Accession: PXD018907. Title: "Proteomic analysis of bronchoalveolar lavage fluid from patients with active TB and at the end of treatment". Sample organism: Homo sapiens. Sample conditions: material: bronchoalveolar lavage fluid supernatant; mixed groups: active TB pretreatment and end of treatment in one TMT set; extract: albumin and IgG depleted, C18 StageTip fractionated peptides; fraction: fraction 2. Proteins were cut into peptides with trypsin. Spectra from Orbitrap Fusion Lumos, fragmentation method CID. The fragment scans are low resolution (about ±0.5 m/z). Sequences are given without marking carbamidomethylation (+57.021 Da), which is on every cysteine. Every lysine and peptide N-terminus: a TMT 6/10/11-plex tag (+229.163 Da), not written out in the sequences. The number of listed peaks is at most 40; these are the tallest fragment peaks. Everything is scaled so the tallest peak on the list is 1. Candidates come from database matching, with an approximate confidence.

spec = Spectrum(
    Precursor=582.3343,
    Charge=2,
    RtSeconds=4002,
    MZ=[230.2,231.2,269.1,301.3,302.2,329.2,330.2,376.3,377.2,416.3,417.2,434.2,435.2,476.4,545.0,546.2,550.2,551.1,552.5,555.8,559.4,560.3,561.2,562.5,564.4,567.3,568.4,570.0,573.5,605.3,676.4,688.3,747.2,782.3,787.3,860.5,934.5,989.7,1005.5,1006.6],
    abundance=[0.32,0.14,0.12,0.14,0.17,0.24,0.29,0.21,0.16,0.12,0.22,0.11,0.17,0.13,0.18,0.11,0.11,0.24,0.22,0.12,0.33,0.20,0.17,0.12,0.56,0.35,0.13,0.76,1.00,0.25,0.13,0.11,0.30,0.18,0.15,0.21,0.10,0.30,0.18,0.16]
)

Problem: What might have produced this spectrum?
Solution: FVEAALER - 0.99

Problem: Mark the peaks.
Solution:
417.2  y3
559.4  y5
688.3  y6
787.3  y7
476.4  b2
605.3  b3
676.4  b4
747.2  b5
860.5  b6
989.7  b7
573.5  p-H2O^2+

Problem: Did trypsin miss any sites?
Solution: Count: 0.

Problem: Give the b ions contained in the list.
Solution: b2, b3, b4, b5, b6 and b7.

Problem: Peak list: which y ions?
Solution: y3, y5, y6 and y7.

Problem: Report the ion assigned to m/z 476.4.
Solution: mz=476.4; ion=b2; description=the first 2 residues (FV), charge 1+